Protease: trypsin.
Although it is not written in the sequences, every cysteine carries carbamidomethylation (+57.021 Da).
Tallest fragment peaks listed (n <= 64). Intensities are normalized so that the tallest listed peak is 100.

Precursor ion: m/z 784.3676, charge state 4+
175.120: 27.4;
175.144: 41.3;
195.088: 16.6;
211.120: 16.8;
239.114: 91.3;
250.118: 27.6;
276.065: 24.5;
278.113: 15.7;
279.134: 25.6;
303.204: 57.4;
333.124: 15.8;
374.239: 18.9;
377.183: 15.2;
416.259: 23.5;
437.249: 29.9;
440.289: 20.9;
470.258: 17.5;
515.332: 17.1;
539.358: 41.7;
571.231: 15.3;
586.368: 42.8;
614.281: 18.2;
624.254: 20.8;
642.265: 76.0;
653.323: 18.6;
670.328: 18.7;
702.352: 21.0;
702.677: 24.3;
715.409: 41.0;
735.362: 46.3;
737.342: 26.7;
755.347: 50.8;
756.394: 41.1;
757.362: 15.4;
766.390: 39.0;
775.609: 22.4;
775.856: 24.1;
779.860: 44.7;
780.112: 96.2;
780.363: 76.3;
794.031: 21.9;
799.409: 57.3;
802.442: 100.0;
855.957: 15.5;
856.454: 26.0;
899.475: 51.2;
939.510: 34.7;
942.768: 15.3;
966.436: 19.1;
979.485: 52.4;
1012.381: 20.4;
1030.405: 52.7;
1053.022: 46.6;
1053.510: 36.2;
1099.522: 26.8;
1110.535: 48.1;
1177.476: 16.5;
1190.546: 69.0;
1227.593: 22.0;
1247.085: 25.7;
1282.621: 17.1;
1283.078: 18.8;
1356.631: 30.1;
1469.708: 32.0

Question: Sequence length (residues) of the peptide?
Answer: 26 amino acid residues.

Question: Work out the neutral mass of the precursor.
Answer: 3133.441 Da, the result of (m/z minus 1.00728) times 4.

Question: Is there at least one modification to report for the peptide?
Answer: No modifications to list.

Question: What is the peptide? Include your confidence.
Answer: HTATCALCDFCSLKLEQCHSEAVLQR [0.90]

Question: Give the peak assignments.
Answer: 175.12 [y1], 211.12 [a2], 239.11 [b2], 276.07 [internal-CD], 333.12 [internal-ATC], 416.26 [y3], 470.26 [y8^2+], 515.33 [y4], 571.23 [b5], 586.37 [y5], 624.25 [b6-18], 642.27 [b6], 653.32 [y16^3+], 702.35 [y17^3+], 715.41 [y6], 735.36 [y12^2+], 737.34 [b7-18], 755.35 [b7], 779.86 [parent-18^4+], 780.11 [parent-17^4+], 780.36 [parent-17^4+ 13C], 794.03 [y19^3+], 799.41 [y13^2+], 802.44 [y7], 855.96 [y14^2+], 856.45 [y14^2+ 13C], 899.48 [y15^2+], 939.51 [y8], 979.49 [y16^2+], 1012.38 [b9-18], 1030.41 [b9], 1053.02 [y17^2+], 1099.52 [y9], 1110.54 [y18^2+], 1177.48 [b10], 1190.55 [y19^2+], 1227.59 [y10], 1247.09 [y20^2+], 1282.62 [y21^2+], 1356.63 [y11], 1469.71 [y12]

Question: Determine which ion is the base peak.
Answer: At m/z 802.442: y7, corresponding to the last 7 residues (SEAVLQR), charge 1+.

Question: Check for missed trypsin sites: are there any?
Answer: Missed cleavages: 1; C-terminal to K14.

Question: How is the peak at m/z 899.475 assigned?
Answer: m/z 899.475: y15^2+, the last 15 residues (SLKLEQCHSEAVLQR), charge 2+.

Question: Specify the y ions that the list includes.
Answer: y1, y3, y4, y5, y6, y7, y8, y9, y10, y11, y12, y13, y14, y15, y16, y17, y18, y19, y20 and y21.